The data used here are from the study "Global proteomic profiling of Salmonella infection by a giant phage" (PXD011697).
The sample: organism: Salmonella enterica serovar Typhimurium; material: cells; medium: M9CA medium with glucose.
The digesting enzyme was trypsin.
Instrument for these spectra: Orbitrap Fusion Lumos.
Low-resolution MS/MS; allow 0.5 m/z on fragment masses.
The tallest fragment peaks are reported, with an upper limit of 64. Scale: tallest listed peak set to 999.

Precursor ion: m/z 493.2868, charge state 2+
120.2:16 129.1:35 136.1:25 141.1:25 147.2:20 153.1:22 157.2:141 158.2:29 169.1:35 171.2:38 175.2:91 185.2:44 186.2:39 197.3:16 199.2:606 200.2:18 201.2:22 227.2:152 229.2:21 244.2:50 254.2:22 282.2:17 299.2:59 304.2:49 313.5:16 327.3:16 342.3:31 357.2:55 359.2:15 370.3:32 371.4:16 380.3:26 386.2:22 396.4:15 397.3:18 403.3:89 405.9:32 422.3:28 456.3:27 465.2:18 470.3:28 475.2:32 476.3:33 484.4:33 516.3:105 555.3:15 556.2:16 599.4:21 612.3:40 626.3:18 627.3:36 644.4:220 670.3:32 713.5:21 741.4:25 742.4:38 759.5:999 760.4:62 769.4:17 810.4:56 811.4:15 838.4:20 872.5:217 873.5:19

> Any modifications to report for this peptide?
None.

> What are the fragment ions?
{"175.2": "y1", "304.2": "y2", "403.3": "y3", "516.3": "y4", "644.4": "y5", "759.5": "y6", "380.3": "y6++", "872.5": "y7", "227.2": "b2", "342.3": "b3", "470.3": "b4", "157.2": "y1-H2O", "386.2": "y3-NH3", "627.3": "y5-NH3", "741.4": "y6-H2O", "742.4": "y6-NH3", "199.2": "a2", "484.4": "precursor-H2O++", "760.4": "y6 isotope", "873.5": "y7 isotope"}

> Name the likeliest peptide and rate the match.
IIDQLVER, 99%